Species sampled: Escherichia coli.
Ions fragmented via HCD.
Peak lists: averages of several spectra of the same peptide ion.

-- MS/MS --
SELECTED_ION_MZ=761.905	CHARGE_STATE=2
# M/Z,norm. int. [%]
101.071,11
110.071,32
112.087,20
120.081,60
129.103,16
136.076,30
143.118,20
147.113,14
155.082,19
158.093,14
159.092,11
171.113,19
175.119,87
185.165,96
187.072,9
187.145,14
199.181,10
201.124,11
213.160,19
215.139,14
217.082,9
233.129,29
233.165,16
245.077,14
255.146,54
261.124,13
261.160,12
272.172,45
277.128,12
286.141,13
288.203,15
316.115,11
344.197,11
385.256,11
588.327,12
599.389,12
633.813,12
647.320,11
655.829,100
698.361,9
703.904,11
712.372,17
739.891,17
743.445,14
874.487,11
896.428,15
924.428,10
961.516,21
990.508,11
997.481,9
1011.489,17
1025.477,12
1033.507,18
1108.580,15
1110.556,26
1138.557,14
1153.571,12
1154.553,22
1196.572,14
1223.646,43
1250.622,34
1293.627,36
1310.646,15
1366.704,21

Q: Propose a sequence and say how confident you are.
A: {"VIPYWNETILPR with a sodium ion in place of a proton (+21.982 Da) (unlocalised)": "99%"}

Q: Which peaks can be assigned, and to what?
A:
m/z 112.087: Imm-R-NH3
m/z 136.076: Imm-Y
m/z 158.093: y(1)-NH3
m/z 159.092: Imm-W
m/z 175.119: y(1)
m/z 185.165: a(2)
m/z 187.145: int(TI-CO)
m/z 213.160: b(2)
m/z 215.139: int(TI)
m/z 233.129: int(PY-CO)
m/z 255.146: y(2)-NH3
m/z 261.124: int(PY)
m/z 272.172: y(2)
m/z 385.256: y(3)
m/z 599.389: y(5)
m/z 647.320: y(10)-NH3 2+
m/z 655.829: y(10) 2+
m/z 712.372: y(11) 2+
m/z 896.428: a(7)
m/z 924.428: b(7)
m/z 997.481: a(8)
m/z 1025.477: b(8)
m/z 1033.507: y(8)-NH3
m/z 1110.556: a(9)
m/z 1138.557: b(9)
m/z 1196.572: y(9)-NH3
m/z 1293.627: y(10)-NH3
m/z 1310.646: y(10)